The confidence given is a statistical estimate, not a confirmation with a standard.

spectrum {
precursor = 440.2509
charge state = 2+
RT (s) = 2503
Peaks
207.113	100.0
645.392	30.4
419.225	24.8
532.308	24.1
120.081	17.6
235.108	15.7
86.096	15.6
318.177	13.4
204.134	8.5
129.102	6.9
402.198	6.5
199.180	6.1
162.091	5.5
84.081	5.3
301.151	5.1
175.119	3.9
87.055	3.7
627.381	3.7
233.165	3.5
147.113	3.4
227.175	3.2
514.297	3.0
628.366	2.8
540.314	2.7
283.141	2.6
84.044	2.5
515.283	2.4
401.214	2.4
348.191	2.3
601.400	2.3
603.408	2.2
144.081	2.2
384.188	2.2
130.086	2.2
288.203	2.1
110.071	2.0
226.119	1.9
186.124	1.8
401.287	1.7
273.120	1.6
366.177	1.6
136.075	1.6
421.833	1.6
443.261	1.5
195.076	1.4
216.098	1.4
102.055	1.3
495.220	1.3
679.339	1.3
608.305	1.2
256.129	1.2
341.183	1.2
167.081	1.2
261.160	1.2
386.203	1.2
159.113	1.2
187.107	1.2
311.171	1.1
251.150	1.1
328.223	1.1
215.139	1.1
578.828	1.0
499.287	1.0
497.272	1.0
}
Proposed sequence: SFLLTNGK - 0.99
Modifications: none; Explained intensity: 85%; Bonds covered: 6 of 7; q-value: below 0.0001; Measured neutral mass: 878.487 Da
Fragment matches: imm K-NH3 84.081; imm L/I 86.096; imm N 87.055; imm F 120.081; y1-H2O 129.102; y1-NH3 130.086; y1 147.113; y2-H2O 186.124; y2-NH3 187.107; int(LL-CO) 199.180; y2 204.134; a2 207.113; int(LT) 215.139; int(TN) 216.098; int(LL) 227.175; int(FL-CO) 233.165; b2 235.108; int(FL) 261.160; int(TNG) 273.120; y3-NH3 301.151; y3 318.177; int(LLT) 328.223; b3 348.191; int(LTNG) 386.203; y4-H2O 401.214; y4-NH3 402.198; y4 419.225; b4-H2O 443.261; y5-H2O 514.297; y5-NH3 515.283; y5 532.308; y6-H2O 627.381; y6-NH3 628.366; y6 645.392

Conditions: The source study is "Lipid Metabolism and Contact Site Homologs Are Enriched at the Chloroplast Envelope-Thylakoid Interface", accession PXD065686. Sample: Lathyrus oleraceus. The sample: material: chloroplast membrane fraction; extract: sucrose gradient membrane fraction, in-gel tryptic digest. The peptides come from proteins digested with trypsin. The mass spectrometer was Orbitrap Eclipse.